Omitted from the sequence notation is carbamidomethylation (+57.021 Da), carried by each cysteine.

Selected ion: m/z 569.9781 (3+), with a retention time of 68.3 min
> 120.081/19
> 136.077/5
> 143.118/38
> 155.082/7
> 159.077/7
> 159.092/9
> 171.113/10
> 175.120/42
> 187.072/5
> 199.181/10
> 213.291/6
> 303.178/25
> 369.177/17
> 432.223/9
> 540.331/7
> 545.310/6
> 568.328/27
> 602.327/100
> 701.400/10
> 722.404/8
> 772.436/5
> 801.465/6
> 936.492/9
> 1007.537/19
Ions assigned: 175.12: y1; 303.18: y2; 432.22: y3; 545.31: y4; 602.33: y5; 701.40: y6; 772.44: y7; 568.33: b5; 722.40: b7; 936.49: b9; 1007.54: b10; 540.33: a5; 143.12: internal-GL-CO; 155.08: internal-PG; 159.08: internal-DA-CO; 171.11: internal-GL; 187.07: internal-DA; 369.18: internal-PGVD; 120.08: imm. F
Proposed peptide: FLHGLPGVDAVGLEQR, probability 0.99
Modified residues: none; Theoretical neutral mass: 1706.9104 Da; Precursor mass error: +1.2 ppm; Share of listed intensity explained: 91%; Bond coverage: 9 of 15; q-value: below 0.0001

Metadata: The specimen is from Microbacterium sp. Recorded for this sample: strain: HG3. Proteins were digested with trypsin. The data come from Q Exactive HF.